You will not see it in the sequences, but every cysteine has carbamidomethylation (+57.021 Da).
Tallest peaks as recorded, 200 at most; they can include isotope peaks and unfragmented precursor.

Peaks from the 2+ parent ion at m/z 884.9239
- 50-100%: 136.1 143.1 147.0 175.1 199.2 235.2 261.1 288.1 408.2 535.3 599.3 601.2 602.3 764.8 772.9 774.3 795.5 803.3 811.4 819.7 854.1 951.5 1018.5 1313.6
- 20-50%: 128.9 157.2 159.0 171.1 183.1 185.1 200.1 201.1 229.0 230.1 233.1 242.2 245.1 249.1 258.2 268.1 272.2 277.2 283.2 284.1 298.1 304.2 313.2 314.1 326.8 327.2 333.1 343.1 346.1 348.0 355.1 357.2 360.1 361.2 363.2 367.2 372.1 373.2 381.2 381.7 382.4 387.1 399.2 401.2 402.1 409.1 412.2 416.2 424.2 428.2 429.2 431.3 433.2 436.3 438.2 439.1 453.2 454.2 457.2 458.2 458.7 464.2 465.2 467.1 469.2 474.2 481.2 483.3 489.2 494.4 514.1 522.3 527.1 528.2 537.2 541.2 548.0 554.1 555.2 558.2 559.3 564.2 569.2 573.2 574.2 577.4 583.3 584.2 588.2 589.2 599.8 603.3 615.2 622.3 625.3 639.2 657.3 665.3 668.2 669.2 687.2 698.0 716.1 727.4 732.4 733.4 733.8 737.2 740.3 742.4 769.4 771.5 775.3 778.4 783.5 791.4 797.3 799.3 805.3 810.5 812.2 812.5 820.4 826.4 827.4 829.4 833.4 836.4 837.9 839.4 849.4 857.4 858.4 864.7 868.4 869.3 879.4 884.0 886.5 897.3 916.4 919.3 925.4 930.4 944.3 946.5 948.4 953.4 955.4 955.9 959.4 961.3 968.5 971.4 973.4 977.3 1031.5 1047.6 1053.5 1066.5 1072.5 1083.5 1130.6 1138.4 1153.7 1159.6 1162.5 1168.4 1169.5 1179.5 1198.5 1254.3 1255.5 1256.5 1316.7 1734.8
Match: GDDILSGGVGDDFLFGGK
Posterior probability: 0.90
Modified residues: none
Chemical formula: C78H117N19O28
Theoretical neutral mass: 1767.8315 Da
From protein: Hemolysin-type calcium-binding region (Tery_2710, Q111C6)
Residues: 176-193
Observed mass: 1767.833 Da
Order taken from the database: G1-D3, G7-V9, G10-D12, F13-L14
Peak identities:
m/z 147.0: y1
m/z 261.1: y3
m/z 288.1: b3
m/z 401.2: b4
m/z 408.2: y4
m/z 514.1: b5
m/z 573.2: a6
m/z 583.3: b6-H2O
m/z 601.2: b6
m/z 668.2: y6
m/z 669.2: y6 M+1
m/z 687.2: a8
m/z 955.4: y9
m/z 1168.4: y12
m/z 1255.5: y13
m/z 1256.5: y13 M+1

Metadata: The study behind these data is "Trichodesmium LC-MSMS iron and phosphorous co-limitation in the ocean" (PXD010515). The biological material was derived from Trichodesmium erythraeum IMS101. Conditions of this sample: strain: IMS101. Proteolytic enzyme: trypsin. Mass spectrometer: Orbitrap Fusion. The fragment scans are low resolution (about ±0.5 m/z).